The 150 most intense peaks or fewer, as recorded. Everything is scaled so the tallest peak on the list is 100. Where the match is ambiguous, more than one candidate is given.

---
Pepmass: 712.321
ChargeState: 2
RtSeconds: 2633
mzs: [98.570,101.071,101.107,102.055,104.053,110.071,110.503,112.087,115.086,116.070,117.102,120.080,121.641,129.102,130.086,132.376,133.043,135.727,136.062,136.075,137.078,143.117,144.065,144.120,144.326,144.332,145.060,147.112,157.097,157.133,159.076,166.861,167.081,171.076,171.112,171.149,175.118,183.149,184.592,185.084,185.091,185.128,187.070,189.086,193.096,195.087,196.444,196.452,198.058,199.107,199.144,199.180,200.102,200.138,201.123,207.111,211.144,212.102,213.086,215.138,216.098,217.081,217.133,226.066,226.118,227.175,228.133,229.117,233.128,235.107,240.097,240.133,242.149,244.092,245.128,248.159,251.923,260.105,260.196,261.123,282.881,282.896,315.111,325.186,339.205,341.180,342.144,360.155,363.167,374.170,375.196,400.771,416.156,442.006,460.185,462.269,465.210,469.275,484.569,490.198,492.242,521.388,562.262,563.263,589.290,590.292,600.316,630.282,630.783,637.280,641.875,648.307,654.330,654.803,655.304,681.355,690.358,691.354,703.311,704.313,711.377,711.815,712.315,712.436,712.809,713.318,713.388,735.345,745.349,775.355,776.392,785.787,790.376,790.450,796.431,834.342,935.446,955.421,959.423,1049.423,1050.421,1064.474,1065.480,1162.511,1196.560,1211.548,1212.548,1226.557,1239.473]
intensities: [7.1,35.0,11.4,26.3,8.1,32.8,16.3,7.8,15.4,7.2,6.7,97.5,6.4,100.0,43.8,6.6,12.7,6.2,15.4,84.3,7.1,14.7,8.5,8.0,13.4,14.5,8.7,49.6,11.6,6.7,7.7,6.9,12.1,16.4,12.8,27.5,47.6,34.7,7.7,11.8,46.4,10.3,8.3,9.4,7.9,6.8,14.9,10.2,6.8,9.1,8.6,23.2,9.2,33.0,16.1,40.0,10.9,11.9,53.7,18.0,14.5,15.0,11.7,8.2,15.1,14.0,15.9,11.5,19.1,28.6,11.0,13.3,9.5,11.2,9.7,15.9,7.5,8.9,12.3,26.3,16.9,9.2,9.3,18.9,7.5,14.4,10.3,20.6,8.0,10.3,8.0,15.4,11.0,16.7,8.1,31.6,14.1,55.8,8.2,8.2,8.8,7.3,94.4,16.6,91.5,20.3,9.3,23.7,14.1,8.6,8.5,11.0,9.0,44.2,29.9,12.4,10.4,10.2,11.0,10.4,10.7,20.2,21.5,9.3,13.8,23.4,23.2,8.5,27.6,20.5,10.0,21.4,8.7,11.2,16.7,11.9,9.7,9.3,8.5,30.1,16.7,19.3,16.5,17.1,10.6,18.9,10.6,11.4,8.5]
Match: DPFENMKPGC(+57.02)TK, 99%
PTMs: carbamidomethylation on C10
Backbone bonds with an ion: 9 of 11
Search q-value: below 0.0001
Protein: Zinc finger protein 185 with LIM domain (znf185, A0A671VRK1)
Taxon: Sparus aurata
Measured neutral mass: 1422.627 Da
Residues the ladder does not order: N5-M6, G9-C10
Peak annotations: y1 at 147.112, y2 at 248.159, y4 at 465.210, y5 at 562.262, y6 at 690.358, y8 at 935.446, y9 at 1064.474, y10 at 1211.548, y11 2+ at 654.803, b2 at 213.086, b3 at 360.155, b8 at 959.423, y1-H2O at 129.102, y1-NH3 at 130.086, b3-H2O at 342.144, a2 at 185.091, p-H2O 2+ at 703.311, p 2+ at 712.315, PGC(+57.02) internal at 315.111, PFE internal at 374.170, PGC(+57.02)T internal at 416.156, imm K at 101.107, imm E at 102.055, imm M at 104.053, imm F at 120.080, imm C(cam) at 133.043, y5 13C at 563.263, y11 2+ 13C at 655.304, y9 13C at 1065.480, y10 13C at 1212.548
Another precursor seems to contribute: YPLNC(+57.02)ADPTSER [z=2] - y1 at 175.118, b2 at 261.123, y4 at 492.242, y5 at 589.290, y6 at 704.313, y7 at 775.355, b7 at 834.342, y9 at 1049.423, y10 at 1162.511

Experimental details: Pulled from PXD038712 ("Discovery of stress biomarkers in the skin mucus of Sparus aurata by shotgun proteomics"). The sample material stems from Sparus aurata. Recorded for this sample: material: skin mucus; treatment: hypoxia. Enzymatic digestion was performed using trypsin. Note that the instrument was Q Exactive.